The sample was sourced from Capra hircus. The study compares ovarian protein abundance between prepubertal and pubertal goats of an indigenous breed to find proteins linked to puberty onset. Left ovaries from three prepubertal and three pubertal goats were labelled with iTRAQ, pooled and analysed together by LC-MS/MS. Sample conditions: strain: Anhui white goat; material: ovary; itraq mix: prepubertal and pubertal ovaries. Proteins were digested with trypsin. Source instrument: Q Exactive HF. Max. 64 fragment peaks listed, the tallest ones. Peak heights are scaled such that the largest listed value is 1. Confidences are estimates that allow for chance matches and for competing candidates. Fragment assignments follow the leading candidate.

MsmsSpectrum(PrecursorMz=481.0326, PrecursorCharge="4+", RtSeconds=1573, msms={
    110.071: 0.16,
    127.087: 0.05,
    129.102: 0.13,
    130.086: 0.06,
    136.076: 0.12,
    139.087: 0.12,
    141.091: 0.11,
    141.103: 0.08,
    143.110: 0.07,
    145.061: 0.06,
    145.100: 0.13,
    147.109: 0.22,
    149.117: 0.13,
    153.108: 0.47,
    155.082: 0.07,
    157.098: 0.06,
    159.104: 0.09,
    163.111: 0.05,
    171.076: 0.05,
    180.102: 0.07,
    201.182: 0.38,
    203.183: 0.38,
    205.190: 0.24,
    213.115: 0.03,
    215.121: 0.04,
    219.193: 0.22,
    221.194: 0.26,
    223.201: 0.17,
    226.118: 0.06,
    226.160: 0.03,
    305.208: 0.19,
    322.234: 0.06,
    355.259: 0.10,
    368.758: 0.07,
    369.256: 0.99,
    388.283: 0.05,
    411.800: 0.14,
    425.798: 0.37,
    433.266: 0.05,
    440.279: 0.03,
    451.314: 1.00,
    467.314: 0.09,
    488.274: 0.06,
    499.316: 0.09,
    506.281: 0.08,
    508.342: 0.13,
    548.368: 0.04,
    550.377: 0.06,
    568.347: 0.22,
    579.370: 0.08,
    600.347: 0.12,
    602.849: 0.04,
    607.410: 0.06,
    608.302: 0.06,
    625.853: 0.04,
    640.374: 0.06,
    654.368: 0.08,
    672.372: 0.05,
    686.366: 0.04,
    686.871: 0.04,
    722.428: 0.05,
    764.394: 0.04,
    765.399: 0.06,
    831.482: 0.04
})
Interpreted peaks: 451.314 is y1 +K[iTRAQ8plex], 226.160 is y1++, 550.377 is y2 +V, 722.428 is y4 +N[Deamidated]G, 369.256 is b1++ +[iTRAQ8plex]-K[iTRAQ8plex], 425.798 is b2++ +L, 499.316 is b3++ +M[Oxidation], 600.347 is b5++ +SD, 686.366 is b7++ +N[Deamidated]G, 305.208 is intact tag, 686.871 is b7++ iso1
Best candidate: [iTRAQ8plex]-K[iTRAQ8plex]LM[Oxidation]SDN[Deamidated]GVK[iTRAQ8plex] (near certain)
Calculated mass: 1920.1118 Da
Cleavages seen: 6 of 8
Measured neutral mass: 1920.101 Da
Residues whose order the peaks leave open: S4-D5, N6-G7